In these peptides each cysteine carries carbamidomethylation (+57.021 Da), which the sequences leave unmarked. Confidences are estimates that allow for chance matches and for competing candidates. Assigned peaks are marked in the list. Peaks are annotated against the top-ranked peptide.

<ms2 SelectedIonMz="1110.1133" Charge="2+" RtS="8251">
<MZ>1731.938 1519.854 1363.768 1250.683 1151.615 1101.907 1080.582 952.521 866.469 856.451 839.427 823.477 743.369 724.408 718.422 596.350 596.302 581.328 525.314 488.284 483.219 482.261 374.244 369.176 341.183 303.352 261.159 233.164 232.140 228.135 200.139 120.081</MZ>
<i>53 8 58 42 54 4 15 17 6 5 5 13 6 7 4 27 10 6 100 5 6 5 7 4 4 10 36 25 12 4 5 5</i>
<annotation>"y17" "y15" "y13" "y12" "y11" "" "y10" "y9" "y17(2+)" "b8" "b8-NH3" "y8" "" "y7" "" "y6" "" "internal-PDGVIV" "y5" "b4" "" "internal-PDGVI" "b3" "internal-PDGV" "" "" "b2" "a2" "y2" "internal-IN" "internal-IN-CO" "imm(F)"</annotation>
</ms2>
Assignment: FLINPDGVIVAQEVQAPPVGR 99%
Formula: C101H163N27O29
Calculated mass: 2218.2110 Da
Explained intensity: 92%
From protein: Alkyl hydroperoxide reductase C (NAMH_0546, B9L8K4)
Location: 156-176
Residues whose order the peaks leave open: F1-L2, P5-D6, G7-V8, P17-V19, G20-R21

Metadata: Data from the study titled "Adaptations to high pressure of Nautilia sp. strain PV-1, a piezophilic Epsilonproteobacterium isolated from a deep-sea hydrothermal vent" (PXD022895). The sample under study is from Nautilia sp. PV-1. Sample conditions: strain: PV-1; material: cells; genome: NZ_CP026530. enzyme=trypsin. Measured on Q Exactive HF.